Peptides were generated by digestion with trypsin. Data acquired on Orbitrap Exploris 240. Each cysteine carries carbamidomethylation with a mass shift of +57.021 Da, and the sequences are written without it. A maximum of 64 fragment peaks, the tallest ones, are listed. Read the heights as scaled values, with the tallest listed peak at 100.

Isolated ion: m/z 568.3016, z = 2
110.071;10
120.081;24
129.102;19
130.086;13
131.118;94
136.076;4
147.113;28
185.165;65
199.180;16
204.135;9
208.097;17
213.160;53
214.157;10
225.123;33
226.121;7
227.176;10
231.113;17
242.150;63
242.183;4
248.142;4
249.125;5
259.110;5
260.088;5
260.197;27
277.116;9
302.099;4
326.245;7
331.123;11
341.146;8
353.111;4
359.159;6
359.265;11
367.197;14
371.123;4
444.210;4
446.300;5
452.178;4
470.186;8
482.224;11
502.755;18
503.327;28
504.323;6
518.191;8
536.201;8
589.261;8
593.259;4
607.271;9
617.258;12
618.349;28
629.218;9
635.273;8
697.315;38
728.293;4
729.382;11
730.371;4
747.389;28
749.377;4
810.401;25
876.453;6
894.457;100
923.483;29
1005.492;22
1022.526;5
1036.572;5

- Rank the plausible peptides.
  LQFEDGSVLK (firm, 99%)

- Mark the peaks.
  m/z 147.113: y1
m/z 260.197: y2
m/z 359.265: y3
m/z 446.300: y4
m/z 618.349: y6
m/z 747.389: y7
m/z 894.457: y8
m/z 1022.526: y9
m/z 242.150: b2
m/z 129.102: y1-H2O
m/z 130.086: y1-NH3
m/z 729.382: y7-H2O
m/z 876.453: y8-H2O
m/z 1005.492: y9-NH3
m/z 502.755: y9-H2O++
m/z 225.123: b2-NH3
m/z 214.157: a2
m/z 249.125: int. FE-CO
m/z 259.110: int. FE-H2O
m/z 260.088: int. DGS
m/z 277.116: int. FE
m/z 302.099: int. EDG
m/z 359.159: int. DGSV
m/z 120.081: imm(F)
Likely also present: VLLLSQDYGK [z=2] - y2 204.135, b2 213.160, b3 326.245, y3 367.197, y4 482.224, y6 697.315, y7 810.401, y8 923.483, y9 1036.572